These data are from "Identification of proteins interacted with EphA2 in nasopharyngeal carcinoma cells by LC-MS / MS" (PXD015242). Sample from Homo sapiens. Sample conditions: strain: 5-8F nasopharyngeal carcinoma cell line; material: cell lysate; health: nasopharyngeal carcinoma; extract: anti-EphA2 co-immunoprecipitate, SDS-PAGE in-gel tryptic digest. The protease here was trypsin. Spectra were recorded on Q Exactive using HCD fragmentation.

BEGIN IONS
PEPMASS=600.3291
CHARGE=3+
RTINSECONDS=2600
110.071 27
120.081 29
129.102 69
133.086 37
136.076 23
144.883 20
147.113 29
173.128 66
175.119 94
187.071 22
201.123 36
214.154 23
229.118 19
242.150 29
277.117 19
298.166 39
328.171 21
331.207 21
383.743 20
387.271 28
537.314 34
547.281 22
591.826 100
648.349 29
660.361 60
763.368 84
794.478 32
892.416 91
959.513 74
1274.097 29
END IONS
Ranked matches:
1. VEKIPGGIIEDSC(+71.04)VLR 0.40
Fragment annotation: 175.119 y1, 387.271 y3, 648.349 y5, 763.368 y6, 892.416 y7, 229.118 b2, 794.478 b8, 201.123 a2